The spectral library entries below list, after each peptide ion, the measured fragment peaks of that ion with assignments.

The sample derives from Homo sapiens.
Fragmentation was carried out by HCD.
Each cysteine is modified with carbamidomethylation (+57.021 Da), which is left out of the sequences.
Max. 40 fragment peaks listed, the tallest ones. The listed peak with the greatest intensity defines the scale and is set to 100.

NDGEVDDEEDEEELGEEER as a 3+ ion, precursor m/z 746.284
102.055(33) imm. E
130.049(3)
175.118(9) y1
187.070(6) int(GE)
202.081(3) a2
217.080(3) int(DE-CO)
230.076(11) b2
241.080(10) int(EE-H2O)
245.075(12) int(DE)
259.091(13) int(EE)
287.097(3) b3
304.159(12) y2
356.105(4) int(DEE-H2O)
366.678(4) y6++
374.117(5) int(DEE)
388.140(4)
416.138(16) b4
433.201(12) y3
489.147(3)
515.207(7) b5
562.243(12) y4
601.253(4) y5-H2O
619.264(100) y5
630.230(5) b6
732.348(36) y6
843.383(4) y7-H2O
857.274(3) b8-NH3
861.388(21) y7
874.297(5) b8
990.431(12) y8
991.446(5)
1003.346(5) b9
1004.336(3)
1118.370(9) b10
1119.397(4)
1229.382(3)
1234.499(3) y10
1247.411(6) b11
1376.449(5) b12
1505.492(5) b13
P(correct): 0.99

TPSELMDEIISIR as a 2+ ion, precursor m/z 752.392
120.081(30)
130.065(14)
136.075(19)
159.091(37)
171.112(36) a2
175.118(33) y1
185.092(16) int(PS)
185.164(15)
195.088(20)
199.107(32) b2
216.112(12)
217.082(18) int(SE)
217.134(21)
229.118(16)
244.108(44)
245.128(19)
286.139(20) b3
296.123(12) int(PSE-H2O)
314.134(21) int(PSE)
360.154(17)
373.255(12)
375.234(23) y3
397.171(16) b4-H2O
415.180(25) b4
427.214(15) int(PSEL)
474.159(25)
488.325(17)
525.233(30)
559.253(23)
587.245(12)
601.397(19) y5
701.867(24) y12++
723.377(12)
730.445(33) y6
845.475(60) y7
902.487(14)
976.512(100) y8
1089.596(56) y9
1218.643(29) y10
1305.668(63) y11
P(correct): 0.99